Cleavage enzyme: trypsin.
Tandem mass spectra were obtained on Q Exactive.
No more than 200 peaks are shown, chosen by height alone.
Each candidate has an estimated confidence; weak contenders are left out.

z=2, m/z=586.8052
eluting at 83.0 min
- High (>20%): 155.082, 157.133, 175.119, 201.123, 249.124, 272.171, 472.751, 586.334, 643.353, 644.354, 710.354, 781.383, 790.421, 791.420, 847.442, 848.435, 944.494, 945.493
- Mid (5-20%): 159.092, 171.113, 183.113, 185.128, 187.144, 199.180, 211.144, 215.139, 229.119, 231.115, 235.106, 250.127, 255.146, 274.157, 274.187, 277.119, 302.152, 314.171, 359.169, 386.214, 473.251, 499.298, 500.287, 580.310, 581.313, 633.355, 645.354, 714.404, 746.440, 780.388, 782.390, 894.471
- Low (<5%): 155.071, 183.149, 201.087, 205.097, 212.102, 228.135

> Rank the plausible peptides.
DLPGFGSLNPR
Estimated confidence: 0.99
Other candidates: n/a

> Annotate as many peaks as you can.
155.082: int(PG)
175.119: y1
183.149: int(LP-CO)
201.123: a2
205.097: int(GF)
211.144: int(LP)
212.102: int(NP)
228.135: int(LN)
229.119: b2
255.146: y2-NH3
272.171: y2
302.152: int(PGF)
359.169: int(PGFG)
386.214: y3
472.751: y9++
473.251: y9++ M+1
499.298: y4
643.353: y6
644.354: y6 M+1
645.354: y6 M+2
790.421: y7
791.420: y7 M+1
847.442: y8
944.494: y9
945.493: y9 M+1

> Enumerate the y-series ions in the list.
y1, y2, y3, y4, y6, y7, y8 and y9.

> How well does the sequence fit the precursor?
Against the calculated m/z of 586.8066, the error is -2.3 ppm.